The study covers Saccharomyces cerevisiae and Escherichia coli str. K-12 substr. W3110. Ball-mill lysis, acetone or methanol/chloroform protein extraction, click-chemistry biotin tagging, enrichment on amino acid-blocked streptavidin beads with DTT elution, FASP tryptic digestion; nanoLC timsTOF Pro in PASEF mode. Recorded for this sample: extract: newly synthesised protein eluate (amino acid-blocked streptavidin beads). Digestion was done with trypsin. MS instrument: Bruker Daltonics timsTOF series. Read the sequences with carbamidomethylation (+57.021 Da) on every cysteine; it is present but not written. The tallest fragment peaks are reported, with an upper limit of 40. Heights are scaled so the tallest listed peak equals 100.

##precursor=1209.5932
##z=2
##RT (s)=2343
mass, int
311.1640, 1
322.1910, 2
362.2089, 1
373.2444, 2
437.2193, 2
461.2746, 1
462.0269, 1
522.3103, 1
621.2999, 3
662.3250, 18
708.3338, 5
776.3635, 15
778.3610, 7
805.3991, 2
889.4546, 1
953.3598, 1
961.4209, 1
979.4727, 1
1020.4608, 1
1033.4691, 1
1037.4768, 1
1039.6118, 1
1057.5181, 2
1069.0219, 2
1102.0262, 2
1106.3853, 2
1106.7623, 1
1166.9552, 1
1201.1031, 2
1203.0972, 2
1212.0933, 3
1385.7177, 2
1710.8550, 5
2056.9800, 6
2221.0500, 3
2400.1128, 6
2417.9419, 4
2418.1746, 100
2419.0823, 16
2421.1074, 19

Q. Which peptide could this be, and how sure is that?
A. VVYVCSPNNPTGQLINPQDFR
Probability correct: 99%
Competing matches: none found

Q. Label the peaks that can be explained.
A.
| m/z | ion |
|---|---|
| 2418.17 | parent |
| 662.33 | y5 |
| 776.36 | y6 |
| 2056.98 | y18 |
| 1710.86 | y15 |
| 708.33 | b6 |
| 621.30 | b5 |
| 1201.10 | parent-NH3^2 |
| 1102.03 | y19-NH3^2 |
| 437.22 | y3 |
| 322.19 | y2 |
| 805.40 | b7 |
| 1385.72 | y12 |
| 461.27 | b4 |
| 889.45 | y7 |
| 979.47 | y17^2 |
| 362.21 | b3 |
| 1033.47 | b9 |